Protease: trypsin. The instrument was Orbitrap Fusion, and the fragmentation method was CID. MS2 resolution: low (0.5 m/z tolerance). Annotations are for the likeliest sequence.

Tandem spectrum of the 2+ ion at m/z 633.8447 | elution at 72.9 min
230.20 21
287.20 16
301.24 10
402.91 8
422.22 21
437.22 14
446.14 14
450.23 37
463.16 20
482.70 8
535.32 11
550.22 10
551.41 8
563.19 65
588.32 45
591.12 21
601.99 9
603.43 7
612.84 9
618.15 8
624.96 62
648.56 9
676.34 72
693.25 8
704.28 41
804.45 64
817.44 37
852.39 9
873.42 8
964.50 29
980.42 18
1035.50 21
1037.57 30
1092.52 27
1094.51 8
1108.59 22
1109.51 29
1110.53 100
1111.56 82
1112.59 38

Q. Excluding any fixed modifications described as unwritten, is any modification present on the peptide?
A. Yes - a TMT 6/10/11-plex tag on the N-terminus and carbamidomethylation on C6.

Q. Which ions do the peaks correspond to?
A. [(463.16, "y4"), (591.12, "y5 +Q"), (704.28, "y6 +L"), (817.44, "y7 +L"), (980.42, "y8 +Y"), (287.20, "b1 +[TMT6plex]-G"), (450.23, "b2 +Y"), (563.19, "b3 +L"), (676.34, "b4 +L"), (804.45, "b5 +Q"), (964.50, "b6 +C[Carbamidomethyl]"), (1035.50, "b7 +A"), (1092.52, "b8 +G"), (446.14, "y4-NH3"), (422.22, "a2"), (535.32, "a3"), (624.96, "p-H2O++")]

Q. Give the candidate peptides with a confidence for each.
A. [TMT6plex]-GYLLQC[Carbamidomethyl]AGR (99%)

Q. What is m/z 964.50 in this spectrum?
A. The peak at m/z 964.50 belongs to b6, i.e. the first 6 residues (GYLLQC), charge 1+.